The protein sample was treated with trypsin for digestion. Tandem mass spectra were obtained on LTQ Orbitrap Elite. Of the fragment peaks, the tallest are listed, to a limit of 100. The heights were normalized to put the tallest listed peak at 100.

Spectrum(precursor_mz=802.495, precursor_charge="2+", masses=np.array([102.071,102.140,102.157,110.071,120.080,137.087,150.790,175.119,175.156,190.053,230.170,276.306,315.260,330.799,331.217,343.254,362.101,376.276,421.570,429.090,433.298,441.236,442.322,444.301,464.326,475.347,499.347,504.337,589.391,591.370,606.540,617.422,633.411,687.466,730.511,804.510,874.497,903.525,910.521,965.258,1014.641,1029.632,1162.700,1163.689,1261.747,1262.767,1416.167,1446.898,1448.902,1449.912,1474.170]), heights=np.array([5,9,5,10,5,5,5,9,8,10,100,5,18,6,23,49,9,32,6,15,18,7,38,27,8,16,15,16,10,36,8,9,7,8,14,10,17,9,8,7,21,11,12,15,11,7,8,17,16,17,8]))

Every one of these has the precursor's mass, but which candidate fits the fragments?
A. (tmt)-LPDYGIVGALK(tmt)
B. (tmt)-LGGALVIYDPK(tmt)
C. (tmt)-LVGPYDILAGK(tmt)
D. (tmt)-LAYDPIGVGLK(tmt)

C ((tmt)-LVGPYDILAGK(tmt)).

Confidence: 99%
Identified fragments: 230.17 is whole tag | 315.26 is a1 | 343.25 is b1 | 376.28 is y1 | 433.30 is y2 | 442.32 is b2 | 499.35 is b3 | 504.34 is y3 | 617.42 is y4 | 730.51 is y5 | 874.50 is b6 | 1261.75 is y10